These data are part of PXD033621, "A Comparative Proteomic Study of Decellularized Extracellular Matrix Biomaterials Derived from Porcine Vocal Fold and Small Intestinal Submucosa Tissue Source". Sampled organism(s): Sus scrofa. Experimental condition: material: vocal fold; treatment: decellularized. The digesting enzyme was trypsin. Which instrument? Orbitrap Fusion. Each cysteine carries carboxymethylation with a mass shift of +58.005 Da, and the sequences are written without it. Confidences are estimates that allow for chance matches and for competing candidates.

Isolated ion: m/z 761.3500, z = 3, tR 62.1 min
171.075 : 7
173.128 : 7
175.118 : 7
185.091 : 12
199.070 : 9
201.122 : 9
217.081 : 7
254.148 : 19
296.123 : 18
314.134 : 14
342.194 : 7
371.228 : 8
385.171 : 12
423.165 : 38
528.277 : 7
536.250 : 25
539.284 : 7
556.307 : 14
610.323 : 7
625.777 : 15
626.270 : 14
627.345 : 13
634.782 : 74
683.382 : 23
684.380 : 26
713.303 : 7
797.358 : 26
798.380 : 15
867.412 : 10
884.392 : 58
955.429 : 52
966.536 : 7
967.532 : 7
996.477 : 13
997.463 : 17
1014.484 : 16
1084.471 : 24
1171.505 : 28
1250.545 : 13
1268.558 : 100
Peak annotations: {"175.118": "y1+", "423.165": "y3+", "536.250": "y4+", "797.358": "y6+", "884.392": "y7+", "955.429": "y8+", "1084.471": "y9+", "1171.505": "y10+", "1268.558": "y11+", "634.782": "y11++", "201.122": "b2+", "371.228": "b4+", "556.307": "b6+", "627.345": "b7+", "1014.484": "b11+", "1250.545": "y11-H2O+", "625.777": "y11-H2O++", "626.270": "y11-NH3++", "254.148": "b3-H2O+", "539.284": "b6-NH3+", "610.323": "b7-NH3+", "996.477": "b11-H2O+", "997.463": "b11-NH3+", "173.128": "a2+", "185.091": "int. PS", "199.070": "int. SE-H2O", "217.081": "int. SE", "296.123": "int. SEP-H2O", "314.134": "int. SEP", "385.171": "int. PSEA"}
Call: VTAVNAAGNSEPSEASNFISCR
Assignment confidence: 0.99
Elemental formula: C93H148N28O37S | Mass error: +0.0 ppm | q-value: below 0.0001 | Measured neutral mass: 2281.028 Da